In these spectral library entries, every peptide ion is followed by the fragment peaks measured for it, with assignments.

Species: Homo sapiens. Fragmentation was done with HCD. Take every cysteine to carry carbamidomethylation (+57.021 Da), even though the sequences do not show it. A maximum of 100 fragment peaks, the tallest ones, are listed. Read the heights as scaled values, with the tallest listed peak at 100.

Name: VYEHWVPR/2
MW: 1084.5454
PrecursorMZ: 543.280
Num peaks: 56
84.045 5 imm(E-H2O)
84.081 12
86.097 74
87.056 3
88.040 3
88.054 3
91.018 3
108.739 2
110.072 76 imm(H)
112.087 3 imm(R-NH3)
120.081 6
129.103 18
136.076 62 imm(Y)
141.102 5
147.113 14
173.129 15
175.119 27 y1
187.144 3
201.124 14
212.102 3
221.104 5
235.144 68 a2
249.098 13 internal EH-H2O
255.145 14 y2-NH3
263.139 33 b2
265.118 4 internal YE-CO
267.109 17 internal EH
271.073 3
272.172 50 y2
293.111 4 internal YE
347.692 90 y5++
371.240 44 y3
403.208 26 y6-H2O++
412.215 20 y6++
416.226 5
417.219 3
423.214 4 internal HWV
430.173 5 internal YEH
442.732 11
460.240 14
482.765 4
491.273 13
493.744 43 y7++
501.246 6 a4
529.239 7 b4
534.276 5 p-H2O++
557.319 100 y4
558.095 4
583.835 35
687.322 6 a5
688.363 3
694.378 58 y5
715.319 14 b5
814.386 4 b6
823.422 63 y6
986.478 17 y7
Assignment confidence: 99%